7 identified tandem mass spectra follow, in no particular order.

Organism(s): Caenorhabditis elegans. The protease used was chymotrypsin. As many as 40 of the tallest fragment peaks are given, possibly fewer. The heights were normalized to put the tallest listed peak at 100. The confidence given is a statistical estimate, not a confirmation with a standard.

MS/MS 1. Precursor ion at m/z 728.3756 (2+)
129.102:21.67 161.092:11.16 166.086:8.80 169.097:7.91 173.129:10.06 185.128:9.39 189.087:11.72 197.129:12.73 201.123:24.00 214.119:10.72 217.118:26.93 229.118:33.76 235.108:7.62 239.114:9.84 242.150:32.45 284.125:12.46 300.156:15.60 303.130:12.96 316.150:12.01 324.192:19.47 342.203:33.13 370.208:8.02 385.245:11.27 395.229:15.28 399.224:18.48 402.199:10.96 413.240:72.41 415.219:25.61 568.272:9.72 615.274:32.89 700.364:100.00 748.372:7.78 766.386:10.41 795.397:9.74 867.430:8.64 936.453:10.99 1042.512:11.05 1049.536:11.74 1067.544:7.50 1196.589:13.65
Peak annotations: 189.087 is b2 +TS; 303.130 is b3 +N; 402.199 is b4 +V; 766.386 is b7 +QVH; 867.430 is b8 +T; 1067.544 is b10 +SL; 1196.589 is b11 +E; 242.150 is y2-H2O; 748.372 is b7-H2O; 936.453 is b9-H2O; 1049.536 is b10-H2O; 161.092 is a2
Peptide call: TSNVQVHTSLEQL
ID confidence: 99%

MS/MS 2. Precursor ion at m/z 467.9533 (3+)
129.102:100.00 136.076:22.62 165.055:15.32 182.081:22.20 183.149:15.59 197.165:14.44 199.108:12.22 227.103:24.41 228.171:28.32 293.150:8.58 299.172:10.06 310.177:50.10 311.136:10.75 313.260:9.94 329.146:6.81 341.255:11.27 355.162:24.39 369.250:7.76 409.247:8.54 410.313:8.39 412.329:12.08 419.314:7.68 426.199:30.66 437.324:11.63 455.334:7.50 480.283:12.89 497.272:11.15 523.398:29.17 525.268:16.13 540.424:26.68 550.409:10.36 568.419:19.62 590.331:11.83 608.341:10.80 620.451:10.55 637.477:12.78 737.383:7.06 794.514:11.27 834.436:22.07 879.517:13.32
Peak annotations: 182.081 is y1 +Y; 310.177 is y2 +K; 409.247 is y3 +V; 480.283 is y4 +A; 608.341 is y5 +Q; 737.383 is y6 +E; 834.436 is y7 +P; 228.171 is b2 +KV; 455.334 is b4 +KV; 568.419 is b5 +L; 794.514 is b7 +PE; 293.150 is y2-NH3; 437.324 is b4-H2O; 550.409 is b5-H2O; 540.424 is a5; 299.172 is internal QAV; 311.136 is internal EQA-H2O; 329.146 is internal EQA; 341.255 is internal KVL; 355.162 is internal PEQ; 426.199 is internal PEQA; 525.268 is internal PEQAV; 136.076 is imm. Y
Peptide call: KVKVLPEQAVKY
ID confidence: 99%

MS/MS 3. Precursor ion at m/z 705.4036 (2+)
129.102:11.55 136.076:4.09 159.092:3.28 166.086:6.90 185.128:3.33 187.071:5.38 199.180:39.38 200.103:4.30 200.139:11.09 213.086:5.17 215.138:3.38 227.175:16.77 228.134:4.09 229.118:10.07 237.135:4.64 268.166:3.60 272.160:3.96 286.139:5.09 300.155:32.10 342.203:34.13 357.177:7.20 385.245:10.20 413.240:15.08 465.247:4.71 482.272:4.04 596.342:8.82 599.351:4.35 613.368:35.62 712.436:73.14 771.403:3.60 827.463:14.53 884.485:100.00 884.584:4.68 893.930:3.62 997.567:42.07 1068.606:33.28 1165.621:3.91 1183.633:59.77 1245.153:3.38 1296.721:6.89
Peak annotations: 613.368 is y5; 712.436 is y6 +V; 827.463 is y7 +D; 884.485 is y8 +G; 997.567 is y9 +L; 1068.606 is y10 +A; 1183.633 is y11 +D; 1296.721 is y12 +L; 227.175 is b2 +IL; 342.203 is b3 +D; 413.240 is b4 +A; 596.342 is y5-NH3; 1165.621 is y11-H2O; 199.180 is a2; 385.245 is a4; 185.128 is internal AL; 187.071 is internal DA; 229.118 is internal LD; 286.139 is internal LGD; 300.155 is internal LDA; 357.177 is internal DALG; 482.272 is internal VPRE
Peptide call: ILDALGDVPREVL
ID confidence: 99%

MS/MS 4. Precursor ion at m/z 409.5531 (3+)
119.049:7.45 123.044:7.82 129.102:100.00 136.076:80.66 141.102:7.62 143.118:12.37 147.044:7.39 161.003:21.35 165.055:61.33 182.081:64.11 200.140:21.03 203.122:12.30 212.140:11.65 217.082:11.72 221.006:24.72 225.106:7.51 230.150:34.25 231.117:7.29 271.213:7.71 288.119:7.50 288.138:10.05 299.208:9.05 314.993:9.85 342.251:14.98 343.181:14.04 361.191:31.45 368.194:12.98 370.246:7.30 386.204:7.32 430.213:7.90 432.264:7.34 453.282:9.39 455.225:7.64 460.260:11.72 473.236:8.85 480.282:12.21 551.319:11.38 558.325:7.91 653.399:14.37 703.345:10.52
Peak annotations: 182.081 is y1 +Y; 480.282 is y4 +KGI; 551.319 is y5 +A; 230.150 is b2 +TK; 361.191 is b3 +M; 460.260 is b4 +V; 212.140 is b2-H2O; 343.181 is b3-H2O; 432.264 is a4; 288.119 is internal SEA; 299.208 is internal KGI; 370.246 is internal AKGI; 386.204 is internal EAKG; 136.076 is imm. Y
Peptide call: TKMVSEAKGIY
ID confidence: 99%

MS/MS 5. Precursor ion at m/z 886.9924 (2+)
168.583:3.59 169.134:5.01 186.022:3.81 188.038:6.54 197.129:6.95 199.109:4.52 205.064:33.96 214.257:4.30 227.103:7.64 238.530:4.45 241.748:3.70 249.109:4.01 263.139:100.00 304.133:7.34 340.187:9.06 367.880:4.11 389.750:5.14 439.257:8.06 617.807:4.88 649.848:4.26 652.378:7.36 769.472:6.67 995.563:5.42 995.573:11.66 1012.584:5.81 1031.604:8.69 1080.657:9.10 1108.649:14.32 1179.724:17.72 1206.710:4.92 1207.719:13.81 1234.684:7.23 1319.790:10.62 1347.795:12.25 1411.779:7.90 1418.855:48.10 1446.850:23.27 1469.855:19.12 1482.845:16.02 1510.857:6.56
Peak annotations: 263.139 is y2 +PF; 1031.604 is y9; 1469.855 is y13; 205.064 is b2 +GM(ox); 304.133 is b3 +V; 649.848 is b12++; 1411.779 is b13 +L; 1510.857 is b14 +V; 1446.850 is b14-CH4SO; 1482.845 is a14; 340.187 is internal PEL; 439.257 is internal VPEL; 652.378 is internal PELVGR
Peptide call: GM(ox)VPELVGRFPVLVPF
ID confidence: 90%

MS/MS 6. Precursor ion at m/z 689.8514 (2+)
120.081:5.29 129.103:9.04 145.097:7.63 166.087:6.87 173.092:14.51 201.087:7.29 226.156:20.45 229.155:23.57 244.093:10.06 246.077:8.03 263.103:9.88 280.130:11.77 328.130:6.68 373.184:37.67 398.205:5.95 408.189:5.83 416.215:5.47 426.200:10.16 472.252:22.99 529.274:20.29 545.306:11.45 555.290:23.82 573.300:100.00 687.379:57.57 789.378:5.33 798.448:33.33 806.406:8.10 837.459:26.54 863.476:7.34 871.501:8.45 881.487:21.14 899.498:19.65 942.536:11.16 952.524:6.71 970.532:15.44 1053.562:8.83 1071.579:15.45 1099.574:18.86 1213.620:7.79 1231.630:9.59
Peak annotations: 166.087 is y1 +F; 280.130 is y2 +N; 806.406 is y7; 373.184 is b3 +RTD; 472.252 is b4 +V; 573.300 is b5 +T; 798.448 is b7 +PK; 899.498 is b8 +T; 970.532 is b9 +A; 1099.574 is b10 +E; 1213.620 is b11 +N; 263.103 is y2-NH3; 789.378 is y7-NH3; 555.290 is b5-H2O; 881.487 is b8-H2O; 952.524 is b9-H2O; 545.306 is a5; 871.501 is a8; 942.536 is a9; 1071.579 is a10; 145.097 is internal TA-CO; 173.092 is internal TA; 201.087 is internal AE; 226.156 is internal PK; 244.093 is internal EN; 120.081 is imm. F
Peptide call: RTDVTPKTAENF
ID confidence: 99%

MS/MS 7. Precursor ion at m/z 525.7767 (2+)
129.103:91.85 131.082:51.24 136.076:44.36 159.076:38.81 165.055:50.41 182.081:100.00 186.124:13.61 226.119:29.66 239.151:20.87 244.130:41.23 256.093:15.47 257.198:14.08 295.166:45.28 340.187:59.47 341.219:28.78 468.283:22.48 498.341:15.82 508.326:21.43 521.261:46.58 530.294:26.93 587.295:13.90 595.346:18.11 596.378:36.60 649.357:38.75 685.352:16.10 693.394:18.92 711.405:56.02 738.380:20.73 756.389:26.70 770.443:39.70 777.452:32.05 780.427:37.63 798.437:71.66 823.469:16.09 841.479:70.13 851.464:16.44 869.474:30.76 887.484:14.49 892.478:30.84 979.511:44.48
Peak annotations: 182.081 is y1 +Y; 295.166 is y2 +L; 521.261 is y4 +PE; 649.357 is y5 +K; 777.452 is y6 +K; 892.478 is y7 +D; 979.511 is y8 +S; 159.076 is b2 +AS; 530.294 is b5 +DKK; 756.389 is b7 +PE; 869.474 is b8 +L; 256.093 is b3-H2O; 738.380 is b7-H2O; 851.464 is b8-H2O; 131.082 is a2; 841.479 is a8; 244.130 is internal DK; 257.198 is internal KK; 340.187 is internal PEL; 468.283 is internal KPEL; 136.076 is imm. Y
Peptide call: ASDKKPELY
ID confidence: 99%